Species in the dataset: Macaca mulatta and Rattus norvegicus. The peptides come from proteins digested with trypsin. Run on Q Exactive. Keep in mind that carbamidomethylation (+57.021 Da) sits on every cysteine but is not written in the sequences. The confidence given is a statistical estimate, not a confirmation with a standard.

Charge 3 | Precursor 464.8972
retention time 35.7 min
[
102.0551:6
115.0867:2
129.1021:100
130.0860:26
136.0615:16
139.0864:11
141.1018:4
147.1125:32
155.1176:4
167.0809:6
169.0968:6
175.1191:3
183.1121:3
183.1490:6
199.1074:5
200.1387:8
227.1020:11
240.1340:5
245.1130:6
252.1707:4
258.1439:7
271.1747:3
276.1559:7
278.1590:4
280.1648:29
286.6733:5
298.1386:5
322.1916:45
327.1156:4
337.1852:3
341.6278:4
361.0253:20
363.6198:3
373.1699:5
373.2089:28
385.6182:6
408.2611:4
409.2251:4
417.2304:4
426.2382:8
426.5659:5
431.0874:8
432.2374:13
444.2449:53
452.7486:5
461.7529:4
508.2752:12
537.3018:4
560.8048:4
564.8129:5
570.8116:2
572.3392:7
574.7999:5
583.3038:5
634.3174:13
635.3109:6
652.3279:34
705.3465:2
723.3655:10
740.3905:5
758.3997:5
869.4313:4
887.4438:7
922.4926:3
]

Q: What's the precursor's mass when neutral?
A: Evaluating 3 × (m/z − 1.00728) gives 1391.670 Da.

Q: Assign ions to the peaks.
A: [(147.1125, "y1+ +K"), (276.1559, "y2+ +E"), (373.2089, "y3+ +P"), (444.2449, "y4+ +A"), (572.3392, "y5+ +K"), (286.6733, "y5++"), (322.1916, "y6++ +A"), (758.3997, "y7+ +D"), (887.4438, "y8+ +E"), (508.2752, "y9++ +K"), (564.8129, "y10++ +L"), (129.1021, "y1-H2O+"), (130.0860, "y1-NH3+"), (258.1439, "y2-H2O+"), (426.2382, "y4-H2O+"), (278.1590, "y5-NH3++"), (740.3905, "y7-H2O+"), (869.4313, "y8-H2O+"), (167.0809, "b2-H3PO4+"), (280.1648, "b3-H3PO4+"), (408.2611, "b4-H3PO4+"), (537.3018, "b5-H3PO4+"), (652.3279, "b6-H3PO4+"), (723.3655, "b7-H3PO4+"), (922.4926, "b9-H3PO4+"), (461.7529, "b9-H3PO4++"), (574.7999, "b11-H3PO4++"), (432.2374, "parent-H3PO4+++"), (141.1018, "AP-CO internal"), (169.0968, "AP internal"), (199.1074, "PE-CO internal"), (200.1387, "AK internal"), (227.1020, "PE internal"), (271.1747, "AKA internal"), (298.1386, "APE internal"), (373.1699, "KED internal"), (583.3038, "PLKED internal"), (102.0551, "immonium E")]

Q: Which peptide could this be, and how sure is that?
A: S(ph)PLKEDAKAPEK
Confidence: 0.99
Not ruled out: n/a

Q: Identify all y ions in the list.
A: y1, y2, y3, y4, y5, y6, y7, y8, y9 and y10.

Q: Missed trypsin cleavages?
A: Missed cleavage count: 2; located after K4 and K8.

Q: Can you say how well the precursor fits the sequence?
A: Error 0.0 ppm vs. calculated m/z 464.8972.